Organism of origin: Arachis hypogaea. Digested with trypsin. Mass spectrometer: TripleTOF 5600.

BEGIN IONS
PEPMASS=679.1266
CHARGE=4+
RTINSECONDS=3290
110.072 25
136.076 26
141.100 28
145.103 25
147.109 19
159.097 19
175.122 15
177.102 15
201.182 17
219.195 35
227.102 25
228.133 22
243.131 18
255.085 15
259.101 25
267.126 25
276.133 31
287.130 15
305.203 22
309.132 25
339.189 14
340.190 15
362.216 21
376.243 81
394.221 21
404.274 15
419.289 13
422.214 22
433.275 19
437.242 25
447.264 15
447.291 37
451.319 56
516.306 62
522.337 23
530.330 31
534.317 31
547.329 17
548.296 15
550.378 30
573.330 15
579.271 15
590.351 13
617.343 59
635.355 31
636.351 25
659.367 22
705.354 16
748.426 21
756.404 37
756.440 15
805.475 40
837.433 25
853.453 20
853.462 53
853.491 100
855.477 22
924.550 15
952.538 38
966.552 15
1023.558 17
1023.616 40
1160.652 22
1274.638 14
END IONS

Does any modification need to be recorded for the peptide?
Yes, specifically an iTRAQ 8-plex tag on the N-terminus.

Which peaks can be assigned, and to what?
{"y1+ +R": 175.12, "y4+ +LLE": 530.33, "y5+ +E": 659.37, "y6+ +P": 756.44, "y7+ +P": 853.49, "y8+ +I": 966.55, "y10+ +HG": 1160.65, "y20+++": 756.40, "b1+ +[+304.2054]-A": 376.24, "b2+ +A": 447.29, "b3+ +S": 534.32, "b4+ +T": 635.36, "b6+ +IG": 805.48, "b7+ +F": 952.54, "y2-NH3+": 287.13, "b3-H2O+": 516.31, "a2+": 419.29, "a7+": 924.55, "internal NHG": 309.13, "internal INHG": 422.21, "internal IPPE": 437.24, "immonium H": 110.07}

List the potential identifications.
#1 [+304.2054]-AASTIGFFQVINHGIPPELLER | secure

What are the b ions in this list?
b1, b2, b3, b4, b6 and b7.

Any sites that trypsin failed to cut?
Count: 0.